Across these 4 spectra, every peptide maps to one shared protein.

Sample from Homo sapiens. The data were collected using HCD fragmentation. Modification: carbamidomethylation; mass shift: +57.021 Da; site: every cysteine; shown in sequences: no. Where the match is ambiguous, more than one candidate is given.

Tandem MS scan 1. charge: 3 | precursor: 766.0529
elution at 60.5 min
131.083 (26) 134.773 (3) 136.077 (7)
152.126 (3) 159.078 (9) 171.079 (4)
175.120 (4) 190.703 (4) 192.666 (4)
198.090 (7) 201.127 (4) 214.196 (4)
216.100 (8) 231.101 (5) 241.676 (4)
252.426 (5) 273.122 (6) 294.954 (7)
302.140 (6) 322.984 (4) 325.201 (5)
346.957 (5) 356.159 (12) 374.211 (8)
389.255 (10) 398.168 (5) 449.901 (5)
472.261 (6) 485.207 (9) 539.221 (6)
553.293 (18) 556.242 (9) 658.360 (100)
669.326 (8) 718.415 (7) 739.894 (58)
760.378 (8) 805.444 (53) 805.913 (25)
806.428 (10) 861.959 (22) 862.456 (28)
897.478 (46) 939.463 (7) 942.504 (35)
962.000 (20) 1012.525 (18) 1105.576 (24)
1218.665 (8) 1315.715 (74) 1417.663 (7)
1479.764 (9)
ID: SANTEALMYPLYHSLTDLTR
Estimated probability: 99%
Lower-ranked matches: none found
Peak identities:
  131.083 a(2)
  136.077 Imm-Y
  159.078 b(2)
  175.120 y(1)
  198.090 int(NT-H2O)
  201.127 int(SL)
  216.100 int(NT)
  231.101 int(TE)
  273.122 b(3)
  302.140 int(TEA)
  356.159 b(4)-H2O
  374.211 int(YPL)
  389.255 y(3)
  485.207 b(5)-H2O
  553.293 y(9)++
  556.242 b(6)-H2O
  658.360 y(11)++
  669.326 b(7)-H2O
  718.415 y(6)
  739.894 y(12)++
  760.378 prec-NH3+++
  805.444 y(7)
  861.959 y(14)++
  862.456 y(14)++ isotope
  897.478 y(15)++
  942.504 y(8)
  962.000 y(16)++
  1012.525 y(17)++
  1105.576 y(9)
  1218.665 y(10)
  1315.715 y(11)

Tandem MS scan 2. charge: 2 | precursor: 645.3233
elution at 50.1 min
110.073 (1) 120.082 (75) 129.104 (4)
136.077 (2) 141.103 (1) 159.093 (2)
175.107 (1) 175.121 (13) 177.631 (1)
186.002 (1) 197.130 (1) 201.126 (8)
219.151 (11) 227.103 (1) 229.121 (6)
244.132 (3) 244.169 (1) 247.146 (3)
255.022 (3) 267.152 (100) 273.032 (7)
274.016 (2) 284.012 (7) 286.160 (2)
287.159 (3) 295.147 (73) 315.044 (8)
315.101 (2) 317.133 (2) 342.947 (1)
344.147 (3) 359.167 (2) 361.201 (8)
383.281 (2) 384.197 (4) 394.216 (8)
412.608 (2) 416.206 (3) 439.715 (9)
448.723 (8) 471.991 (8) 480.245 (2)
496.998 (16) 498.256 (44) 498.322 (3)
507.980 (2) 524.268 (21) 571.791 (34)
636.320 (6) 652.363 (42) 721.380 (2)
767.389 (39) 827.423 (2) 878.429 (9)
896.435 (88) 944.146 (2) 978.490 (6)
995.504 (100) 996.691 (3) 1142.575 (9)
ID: FFVEDKYWR
Estimated probability: 99%
Lower-ranked matches: none found
Peak identities:
  120.082 Imm-F
  136.077 Imm-Y
  159.093 Imm-W
  175.121 y(1)
  201.126 int(VE-CO)
  219.151 int(FV-CO)
  229.121 int(VE)
  244.132 int(DK)
  247.146 int(FV)
  267.152 a(2)
  295.147 b(2)
  344.147 int(VED)
  361.201 y(2)
  384.197 y(5)++
  394.216 b(3)
  439.715 y(6)-H2O++
  448.723 y(6)++
  498.256 y(7)++
  524.268 y(3)
  571.791 y(8)++
  636.320 prec-H2O++
  652.363 y(4)
  767.389 y(5)
  878.429 y(6)-H2O
  896.435 y(6)
  995.504 y(7)
  1142.575 y(8)

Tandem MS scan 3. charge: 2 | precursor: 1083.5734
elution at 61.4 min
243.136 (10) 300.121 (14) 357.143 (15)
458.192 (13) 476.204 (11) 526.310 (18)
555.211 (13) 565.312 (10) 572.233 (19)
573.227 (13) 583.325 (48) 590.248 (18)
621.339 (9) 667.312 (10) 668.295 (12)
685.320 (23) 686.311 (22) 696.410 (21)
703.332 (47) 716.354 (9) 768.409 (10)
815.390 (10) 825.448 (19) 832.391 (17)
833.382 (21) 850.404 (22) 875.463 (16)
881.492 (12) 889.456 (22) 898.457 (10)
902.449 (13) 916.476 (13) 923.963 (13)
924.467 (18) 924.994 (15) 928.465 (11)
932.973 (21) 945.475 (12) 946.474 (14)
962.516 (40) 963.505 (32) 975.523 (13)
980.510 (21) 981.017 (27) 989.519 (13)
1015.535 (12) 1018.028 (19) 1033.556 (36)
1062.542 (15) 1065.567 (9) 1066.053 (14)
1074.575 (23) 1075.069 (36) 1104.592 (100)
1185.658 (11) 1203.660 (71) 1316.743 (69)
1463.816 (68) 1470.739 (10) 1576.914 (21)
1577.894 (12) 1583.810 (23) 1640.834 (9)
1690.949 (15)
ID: DTTGTNLFLVAAHEIGHSLGL
Estimated probability: 99%
Lower-ranked matches: none found
Peak identities:
  243.136 int(EI)
  300.121 b(3)-H2O
  357.143 b(4)-H2O
  458.192 b(5)-H2O
  476.204 b(5)
  526.310 y(5)
  565.312 y(6)-H2O
  572.233 b(6)-H2O
  573.227 b(6)-NH3
  583.325 y(6)
  590.248 b(6)
  685.320 b(7)-H2O
  686.311 b(7)-NH3
  696.410 y(7)
  703.332 b(7)
  825.448 y(8)
  832.391 b(8)-H2O
  833.382 b(8)-NH3
  850.404 b(8)
  889.456 b(17)++
  923.963 b(18)-H2O++
  924.467 b(18)-NH3++
  932.973 b(18)++
  945.475 b(9)-H2O
  946.474 b(9)-NH3
  962.516 y(9)
  975.523 y(19)++
  980.510 b(19)-H2O++
  981.017 b(19)-H2O++ isotope
  989.519 b(19)++
  1015.535 y(10)-H2O
  1018.028 b(20)++
  1033.556 y(10)
  1074.575 prec-H2O++
  1075.069 prec-NH3++
  1104.592 y(11)
  1185.658 y(12)-H2O
  1203.660 y(12)
  1316.743 y(13)
  1463.816 y(14)
  1470.739 b(14)
  1576.914 y(15)
  1583.810 b(15)
  1640.834 b(16)
  1690.949 y(16)

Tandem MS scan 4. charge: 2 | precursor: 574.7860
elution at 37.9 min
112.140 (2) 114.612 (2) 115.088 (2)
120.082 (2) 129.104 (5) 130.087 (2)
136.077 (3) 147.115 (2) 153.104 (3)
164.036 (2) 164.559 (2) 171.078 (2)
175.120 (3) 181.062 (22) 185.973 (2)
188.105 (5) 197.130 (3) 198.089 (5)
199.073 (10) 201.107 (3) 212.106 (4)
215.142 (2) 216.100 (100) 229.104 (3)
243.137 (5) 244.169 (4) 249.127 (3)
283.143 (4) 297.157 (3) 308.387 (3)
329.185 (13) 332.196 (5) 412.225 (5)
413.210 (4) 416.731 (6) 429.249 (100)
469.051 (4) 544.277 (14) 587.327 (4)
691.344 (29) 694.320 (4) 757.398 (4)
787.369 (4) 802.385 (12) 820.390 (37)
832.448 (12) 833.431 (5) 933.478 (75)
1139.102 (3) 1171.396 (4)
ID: SQLEFDPNAK
Estimated probability: 99%
Lower-ranked matches: none found
Peak identities:
  120.082 Imm-F
  129.104 y(1)-H2O
  130.087 y(1)-NH3
  147.115 y(1)
  188.105 a(2)
  198.089 b(2)-H2O
  199.073 b(2)-NH3
  212.106 int(PN)
  215.142 int(LE-CO)
  216.100 b(2)
  243.137 int(LE)
  283.143 int(PNA)
  329.185 b(3)
  332.196 y(3)
  412.225 y(4)-NH3
  429.249 y(4)
  544.277 y(5)
  691.344 y(6)
  802.385 y(7)-H2O
  820.390 y(7)
  933.478 y(8)

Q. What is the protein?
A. Stromelysin-1 (MMP3, P08254).

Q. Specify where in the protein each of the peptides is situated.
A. DTTGTNLFLVAAHEIGHSLGL (206-226), SANTEALMYPLYHSLTDLTR (229-248), FFVEDKYWR (402-410), SQLEFDPNAK (454-463).

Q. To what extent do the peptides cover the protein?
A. In residues: 60 of 477, or 13%.